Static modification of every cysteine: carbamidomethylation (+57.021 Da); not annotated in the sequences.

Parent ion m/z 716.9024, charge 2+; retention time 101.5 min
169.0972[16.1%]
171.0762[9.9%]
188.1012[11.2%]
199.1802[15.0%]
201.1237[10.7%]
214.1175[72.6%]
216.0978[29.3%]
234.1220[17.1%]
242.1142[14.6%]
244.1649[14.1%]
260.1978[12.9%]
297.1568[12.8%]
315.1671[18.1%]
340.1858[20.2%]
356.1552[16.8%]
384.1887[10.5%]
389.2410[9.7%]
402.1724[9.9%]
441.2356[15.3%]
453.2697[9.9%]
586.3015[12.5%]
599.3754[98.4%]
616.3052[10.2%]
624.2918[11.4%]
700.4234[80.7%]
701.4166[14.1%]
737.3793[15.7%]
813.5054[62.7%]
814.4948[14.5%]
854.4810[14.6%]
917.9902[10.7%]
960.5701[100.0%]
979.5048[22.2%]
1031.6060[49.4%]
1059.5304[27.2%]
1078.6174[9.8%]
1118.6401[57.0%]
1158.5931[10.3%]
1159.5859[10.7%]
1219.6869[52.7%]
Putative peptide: VNTSAFLTPLELK
Probability correct: 99%
Chemical formula: C66H109N15O20
Calculated monoisotopic mass: 1431.7973 Da
Error: -4.9 ppm
Bonds covered: 9 of 12
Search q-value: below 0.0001
Precursor neutral mass: 1431.790 Da
Order not fixed by the main ion series: V1-N2, P9-L10, L12-K13
Peak labels: int(NT-CO) 188.1012, b2 214.1175, int(NT) 216.0978, y2 260.1978, b3-H2O 297.1568, b3 315.1671, int(PLE) 340.1858, b4-H2O 384.1887, y3 389.2410, int(TPLE) 441.2356, int(PLEL) 453.2697, y5 599.3754, y6 700.4234, y7 813.5054, y8 960.5701, y9 1031.6060, y10 1118.6401, y11 1219.6869

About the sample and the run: In terms of species, the sample is from Cricetulus griseus. Sample conditions: strain: CHO-K1 (monoclonal antibody producing); material: cells; medium: SFM-II; treatment: temperature shift to 31 °C. Digest: trypsin. Spectra were acquired by HCD fragmentation; the instrument was Orbitrap Eclipse.